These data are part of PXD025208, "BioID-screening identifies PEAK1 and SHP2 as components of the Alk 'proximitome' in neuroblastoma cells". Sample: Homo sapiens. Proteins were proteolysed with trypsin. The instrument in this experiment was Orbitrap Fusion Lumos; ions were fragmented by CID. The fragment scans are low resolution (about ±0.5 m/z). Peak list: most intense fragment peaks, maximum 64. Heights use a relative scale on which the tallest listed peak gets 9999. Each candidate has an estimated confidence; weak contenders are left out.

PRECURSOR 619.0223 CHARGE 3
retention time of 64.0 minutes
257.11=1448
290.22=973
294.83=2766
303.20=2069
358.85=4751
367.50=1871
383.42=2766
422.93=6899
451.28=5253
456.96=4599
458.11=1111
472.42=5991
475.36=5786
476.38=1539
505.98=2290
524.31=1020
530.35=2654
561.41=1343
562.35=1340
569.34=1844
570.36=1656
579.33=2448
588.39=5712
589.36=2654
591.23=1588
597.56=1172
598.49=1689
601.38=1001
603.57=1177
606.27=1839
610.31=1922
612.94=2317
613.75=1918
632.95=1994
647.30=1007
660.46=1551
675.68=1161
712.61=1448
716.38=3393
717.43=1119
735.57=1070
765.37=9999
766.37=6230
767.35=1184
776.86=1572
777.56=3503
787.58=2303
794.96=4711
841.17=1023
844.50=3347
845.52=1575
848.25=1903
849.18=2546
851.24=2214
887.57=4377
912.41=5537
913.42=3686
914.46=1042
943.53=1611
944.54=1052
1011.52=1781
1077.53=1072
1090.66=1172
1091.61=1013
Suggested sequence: (tmtpro)-GIIQQVFPVHEQR
Probability correct: 99%
Also possible: none in contention
Modified residues: a TMTpro tag on the N-terminus | Calculated monoisotopic mass: 1854.0437 Da | Mass error: +0.8 ppm | Matched intensity: 48% | Backbone bonds with an ion: 10 of 12 | Protein: Anoctamin-8 (ANO8, Q9HCE9) | Position in protein: 203-215 | Neutral mass: 1854.045 Da | Order not fixed by the main ion series: G1-I2, P8-V9
Identified fragments: 303.20 = y2; 569.34 = y4; 765.37 = y6; 383.42 = y6++; 912.41 = y7; 456.96 = y7++; 1011.52 = y8; 475.36 = b2; 588.39 = b3; 716.38 = b4; 844.50 = b5; 943.53 = b6; 472.42 = b6++; 1090.66 = b7; 712.61 = b10++; 776.86 = b11++; 841.17 = b12++; 476.38 = b2 isotope; 589.36 = b3 isotope; 717.43 = b4 isotope; 766.37 = y6 isotope; 845.52 = b5 isotope; 913.42 = y7 isotope; 944.54 = b6 isotope; 1091.61 = b7 isotope